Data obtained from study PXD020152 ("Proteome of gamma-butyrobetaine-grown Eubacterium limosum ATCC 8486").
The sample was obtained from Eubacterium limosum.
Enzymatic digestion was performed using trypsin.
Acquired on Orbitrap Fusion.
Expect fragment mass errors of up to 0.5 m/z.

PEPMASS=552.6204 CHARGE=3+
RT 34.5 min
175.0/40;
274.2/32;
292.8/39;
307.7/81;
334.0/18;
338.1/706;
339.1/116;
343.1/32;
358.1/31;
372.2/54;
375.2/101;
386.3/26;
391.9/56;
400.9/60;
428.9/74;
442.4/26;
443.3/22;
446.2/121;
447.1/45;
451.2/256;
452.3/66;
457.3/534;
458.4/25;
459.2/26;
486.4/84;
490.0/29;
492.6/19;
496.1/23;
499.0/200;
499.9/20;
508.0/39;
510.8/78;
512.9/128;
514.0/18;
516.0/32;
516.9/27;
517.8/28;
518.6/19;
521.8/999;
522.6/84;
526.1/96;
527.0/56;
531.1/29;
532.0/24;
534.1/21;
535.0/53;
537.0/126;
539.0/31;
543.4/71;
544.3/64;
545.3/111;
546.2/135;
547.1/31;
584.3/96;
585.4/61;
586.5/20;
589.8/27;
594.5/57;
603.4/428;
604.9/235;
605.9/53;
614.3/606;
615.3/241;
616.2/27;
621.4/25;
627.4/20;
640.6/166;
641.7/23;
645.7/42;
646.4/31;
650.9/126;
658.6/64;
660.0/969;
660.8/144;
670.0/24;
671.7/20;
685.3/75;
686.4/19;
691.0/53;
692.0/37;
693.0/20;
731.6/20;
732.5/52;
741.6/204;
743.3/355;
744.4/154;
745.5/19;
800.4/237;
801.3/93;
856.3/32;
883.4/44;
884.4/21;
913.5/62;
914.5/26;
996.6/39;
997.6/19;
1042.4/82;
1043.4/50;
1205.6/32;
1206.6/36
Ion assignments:
338.1: y2 +YR
451.2: y3 +L
614.3: y4 +Y
307.7: y4++
743.3: y5 +E
428.9: y6++ +L
486.4: y7++ +D
537.0: y8++ +T
584.3: b5
685.3: b6 +T
800.4: b7 +D
400.9: b7++
913.5: b8 +L
457.3: b8++
1042.4: b9 +E
521.8: b9++
1205.6: b10 +Y
603.4: b10++
660.0: b11++ +L
741.6: b12++ +Y
512.9: b9-H2O++
650.9: b11-H2O++
452.3: y3 isotope
615.3: y4 isotope
686.4: b6 isotope
744.4: y5 isotope
801.3: b7 isotope
914.5: b8 isotope
1043.4: b9 isotope
Potential peptides:
* HVFTVTDLEYLYR (confidence 99%)
Mass error: +2.3 ppm
Share of listed intensity explained: 66%
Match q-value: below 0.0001
Precursor neutral mass: 1654.839 Da